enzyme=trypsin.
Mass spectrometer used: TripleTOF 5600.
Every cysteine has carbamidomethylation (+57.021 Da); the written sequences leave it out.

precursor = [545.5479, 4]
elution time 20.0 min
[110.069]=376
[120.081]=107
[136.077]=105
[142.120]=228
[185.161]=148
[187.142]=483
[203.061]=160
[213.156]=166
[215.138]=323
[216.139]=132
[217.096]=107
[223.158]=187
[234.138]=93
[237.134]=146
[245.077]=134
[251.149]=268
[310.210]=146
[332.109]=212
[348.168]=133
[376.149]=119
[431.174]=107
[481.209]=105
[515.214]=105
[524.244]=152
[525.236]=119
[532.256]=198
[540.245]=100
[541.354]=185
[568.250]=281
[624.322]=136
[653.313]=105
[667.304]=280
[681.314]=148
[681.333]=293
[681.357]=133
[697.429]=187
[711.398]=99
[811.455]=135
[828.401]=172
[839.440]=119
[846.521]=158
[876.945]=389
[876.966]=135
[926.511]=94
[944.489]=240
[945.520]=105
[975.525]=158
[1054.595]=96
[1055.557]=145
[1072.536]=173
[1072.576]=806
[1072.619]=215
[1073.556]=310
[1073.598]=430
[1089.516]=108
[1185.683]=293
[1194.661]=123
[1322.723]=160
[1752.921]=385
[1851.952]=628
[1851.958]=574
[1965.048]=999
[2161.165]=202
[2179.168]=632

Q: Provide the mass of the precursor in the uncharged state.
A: 2178.162 Da. Working: subtract the proton mass 1.00728 from the m/z, then multiply by 4.

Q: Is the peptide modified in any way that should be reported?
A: No modification to report.

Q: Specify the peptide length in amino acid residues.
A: 19 residues long.

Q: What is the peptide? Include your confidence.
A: LTIVSDEVHLPYDRPPLSK
Reliability: very high

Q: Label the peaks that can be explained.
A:
y17: 1965.048
y9: 1072.576
parent: 2179.168
y16: 1851.958
a2: 187.142
y15^2+: 876.945
y15: 1752.921
immonium H: 110.069
b2: 215.138
y10: 1185.683
int SDE: 332.109
y6: 697.429
y11: 1322.723
y8: 975.525
b3-H2O: 310.210
y9-NH3: 1055.557
int PYD: 376.149
b8-H2O: 839.440
int VSDE: 431.174
immonium Y: 136.077
y12^2+: 711.398

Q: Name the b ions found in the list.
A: b2.